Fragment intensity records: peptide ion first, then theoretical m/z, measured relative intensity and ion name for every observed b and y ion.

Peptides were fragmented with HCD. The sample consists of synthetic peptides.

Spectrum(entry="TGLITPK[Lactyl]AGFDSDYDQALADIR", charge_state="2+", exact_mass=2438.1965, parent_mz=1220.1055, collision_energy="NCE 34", msms=[(159.076, 9, "b2"), (175.119, 28, "y1"), (272.160, 51, "b3"), (288.203, 100, "y2"), (385.245, 8, "b4"), (474.267, 7, "y4"), (587.351, 11, "y5"), (658.388, 7, "y6"), (688.341, 6, "b13++"), (786.447, 28, "y7"), (1064.537, 12, "y9"), (1266.596, 24, "y11"), (1585.713, 10, "y14"), (1656.750, 5, "y15"), (1953.919, 8, "y17")])

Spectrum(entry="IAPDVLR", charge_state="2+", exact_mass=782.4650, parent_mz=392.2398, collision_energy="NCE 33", msms=[(175.119, 32, "y1"), (185.128, 17, "b2"), (288.203, 11, "y2"), (300.179, 60, "y5++"), (335.698, 1, "y6++"), (387.271, 68, "y3"), (496.277, 1, "b5"), (502.298, 100, "y4"), (599.351, 84, "y5"), (670.388, 17, "y6")])

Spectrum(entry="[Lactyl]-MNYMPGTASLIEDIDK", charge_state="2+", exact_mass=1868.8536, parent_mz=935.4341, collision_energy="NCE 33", msms=[(147.113, 10, "y1"), (262.140, 13, "y2"), (375.224, 9, "y3"), (490.251, 14, "y4"), (619.293, 20, "y5"), (732.377, 17, "y6"), (845.461, 4, "y7"), (932.494, 14, "y8"), (1003.531, 12, "y9"), (1104.578, 10, "y10"), (1161.600, 9, "y11"), (1258.652, 100, "y12")])

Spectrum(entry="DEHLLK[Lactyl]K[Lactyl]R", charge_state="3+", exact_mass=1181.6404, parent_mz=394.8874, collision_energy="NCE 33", msms=[(175.119, 65, "y1"), (188.121, 4, "y2++"), (248.114, 3, "b4++"), (288.179, 8, "y3++"), (375.235, 100, "y2"), (382.136, 72, "b3"), (469.793, 6, "y6++"), (495.220, 30, "b4"), (575.351, 86, "y3"), (608.304, 5, "b5"), (688.435, 31, "y4"), (801.519, 24, "y5")])

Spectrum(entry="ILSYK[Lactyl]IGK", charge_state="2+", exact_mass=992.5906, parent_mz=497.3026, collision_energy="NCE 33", msms=[(147.113, 8, "y1"), (204.134, 16, "y2"), (227.175, 21, "b2"), (314.207, 7, "b3"), (317.218, 32, "y3"), (339.197, 1, "b5++"), (340.703, 1, "y5++"), (477.271, 3, "b4"), (517.334, 20, "y4"), (677.387, 2, "b5"), (680.398, 11, "y5"), (767.430, 100, "y6"), (880.514, 27, "y7")])

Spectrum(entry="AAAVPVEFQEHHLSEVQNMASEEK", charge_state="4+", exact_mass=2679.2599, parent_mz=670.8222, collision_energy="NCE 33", msms=[(143.081, 52, "b2"), (147.113, 29, "y1"), (214.119, 100, "b3"), (276.155, 15, "y2"), (313.187, 18, "b4"), (405.198, 3, "y3"), (410.240, 3, "b5"), (492.230, 29, "y4"), (563.267, 41, "y5"), (694.308, 16, "y6"), (730.353, 6, "b20+++"), (751.351, 5, "y13++"), (790.034, 33, "y20+++"), (808.351, 27, "y7"), (819.881, 5, "y14++"), (823.402, 4, "b15++"), (936.409, 14, "y8"), (948.431, 6, "y16++"), (993.987, 5, "b18++"), (1021.965, 15, "y17++"), (1035.478, 6, "y9"), (1086.487, 30, "y18++"), (1136.021, 23, "y19++"), (1138.542, 8, "b21++"), (1164.520, 5, "y10"), (1184.547, 14, "y20++"), (1251.552, 21, "y11"), (1364.636, 15, "y12"), (1501.695, 4, "y13")])

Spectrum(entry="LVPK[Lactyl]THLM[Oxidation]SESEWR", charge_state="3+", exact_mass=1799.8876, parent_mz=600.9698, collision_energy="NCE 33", msms=[(175.119, 81, "y1"), (213.160, 32, "b2"), (361.198, 51, "y2"), (470.695, 2, "y7++"), (490.241, 6, "y3"), (527.237, 2, "y8++"), (577.273, 32, "y4"), (595.767, 14, "y9++"), (646.290, 17, "y10++"), (656.334, 3, "b11++"), (706.315, 12, "y5"), (746.348, 25, "y11++"), (793.348, 55, "y6"), (794.875, 100, "y12++"), (940.383, 27, "y7"), (1053.467, 20, "y8"), (1190.526, 12, "y9"), (1291.574, 20, "y10"), (1491.690, 2, "y11")])

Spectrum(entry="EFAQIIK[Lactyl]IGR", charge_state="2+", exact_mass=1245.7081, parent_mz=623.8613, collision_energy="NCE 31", msms=[(175.119, 46, "y1"), (232.140, 41, "y2"), (277.118, 33, "b2"), (329.716, 6, "y5++"), (345.224, 37, "y3"), (348.155, 10, "b3"), (386.258, 7, "y6++"), (508.295, 2, "b8++"), (545.341, 46, "y4"), (658.425, 100, "y5"), (702.382, 9, "b6"), (771.509, 80, "y6"), (899.567, 27, "y7"), (970.604, 52, "y8"), (1072.604, 6, "b9"), (1117.673, 3, "y9")])

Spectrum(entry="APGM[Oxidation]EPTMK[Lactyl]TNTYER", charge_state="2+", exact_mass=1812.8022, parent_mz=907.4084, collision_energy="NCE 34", msms=[(169.097, 6, "b2"), (175.119, 13, "y1"), (226.119, 11, "b3"), (304.162, 3, "y2"), (373.154, 11, "b4"), (467.225, 4, "y3"), (502.197, 10, "b5"), (568.273, 5, "y4"), (656.814, 9, "y10++"), (682.315, 7, "y5"), (783.363, 20, "y6"), (871.890, 10, "y14++"), (983.479, 17, "y7"), (1114.520, 11, "y8"), (1215.567, 8, "y9"), (1312.620, 100, "y10"), (1441.663, 15, "y11")])

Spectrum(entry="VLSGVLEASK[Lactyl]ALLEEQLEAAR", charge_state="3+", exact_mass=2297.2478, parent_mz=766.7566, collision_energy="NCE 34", msms=[(175.119, 22, "y1"), (213.160, 19, "b2"), (246.156, 14, "y2"), (300.192, 4, "b3"), (317.193, 32, "y3"), (357.213, 12, "b4"), (446.236, 38, "y4"), (456.282, 12, "b5"), (528.800, 2, "b10++"), (559.320, 28, "y5"), (564.319, 3, "b11++"), (569.366, 6, "b6"), (620.861, 2, "b12++"), (687.378, 31, "y6"), (698.408, 7, "b7"), (769.445, 12, "b8"), (816.421, 57, "y7"), (856.477, 5, "b9"), (945.464, 100, "y8"), (1043.555, 5, "y19++"), (1056.594, 5, "b10"), (1058.548, 70, "y9"), (1127.631, 18, "b11"), (1171.632, 33, "y10"), (1240.715, 5, "b12"), (1242.669, 26, "y11"), (1442.785, 4, "y12"), (1529.817, 5, "y13"), (1600.854, 3, "y14"), (1729.897, 2, "y15")])

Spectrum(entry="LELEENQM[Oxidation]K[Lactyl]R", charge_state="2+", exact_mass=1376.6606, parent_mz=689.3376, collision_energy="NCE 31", msms=[(175.119, 34, "y1"), (243.134, 100, "b2"), (356.218, 13, "b3"), (375.235, 7, "y2"), (382.690, 1, "y5++"), (447.211, 3, "y6++"), (485.261, 5, "b4"), (511.732, 3, "y7++"), (522.270, 11, "y3"), (568.274, 8, "y8++"), (602.282, 1, "b9++"), (614.303, 2, "b5"), (632.796, 1, "y9++"), (650.329, 7, "y4"), (764.372, 18, "y5"), (856.405, 1, "b7"), (893.415, 21, "y6"), (1003.440, 1, "b8"), (1022.457, 19, "y7"), (1135.541, 18, "y8"), (1264.584, 4, "y9")])

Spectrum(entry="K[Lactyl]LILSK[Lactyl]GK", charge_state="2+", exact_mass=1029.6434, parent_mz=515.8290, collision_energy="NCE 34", msms=[(147.113, 10, "y1"), (204.134, 11, "y2"), (314.207, 39, "b2"), (404.250, 19, "y3"), (427.292, 25, "b3"), (491.282, 48, "y4"), (604.366, 57, "y5"), (717.451, 100, "y6"), (830.535, 26, "y7")])

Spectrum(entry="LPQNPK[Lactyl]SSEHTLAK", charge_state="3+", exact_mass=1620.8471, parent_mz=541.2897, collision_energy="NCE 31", msms=[(147.113, 100, "y1"), (211.144, 13, "b2"), (218.150, 28, "y2"), (285.174, 8, "y5++"), (331.234, 4, "y3"), (339.203, 13, "b3"), (375.711, 5, "b6++"), (393.211, 5, "y7++"), (432.282, 17, "y4"), (436.727, 8, "y8++"), (453.246, 20, "b4"), (536.785, 10, "y9++"), (550.298, 3, "b5"), (585.312, 42, "y10++"), (642.333, 27, "y11++"), (646.318, 12, "b11++"), (698.383, 2, "y6"), (706.362, 7, "y12++"), (738.378, 5, "b13++"), (754.889, 25, "y13++"), (785.415, 17, "y7"), (837.446, 7, "b7"), (872.447, 41, "y8"), (924.479, 1, "b8"), (1053.521, 3, "b9"), (1072.563, 3, "y9"), (1169.616, 20, "y10"), (1283.659, 12, "y11"), (1291.628, 3, "b11")])

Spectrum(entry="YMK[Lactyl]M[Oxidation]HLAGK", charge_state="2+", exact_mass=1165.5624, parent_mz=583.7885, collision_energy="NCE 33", msms=[(147.113, 39, "y1"), (204.134, 85, "y2"), (275.171, 74, "y3"), (295.111, 22, "b2"), (388.255, 42, "y4"), (436.737, 39, "y7++"), (495.227, 46, "b3"), (502.257, 88, "y8++"), (525.314, 54, "y5"), (672.350, 53, "y6"), (779.321, 23, "b5"), (872.466, 100, "y7"), (892.406, 17, "b6"), (963.443, 21, "b7"), (1003.506, 30, "y8")])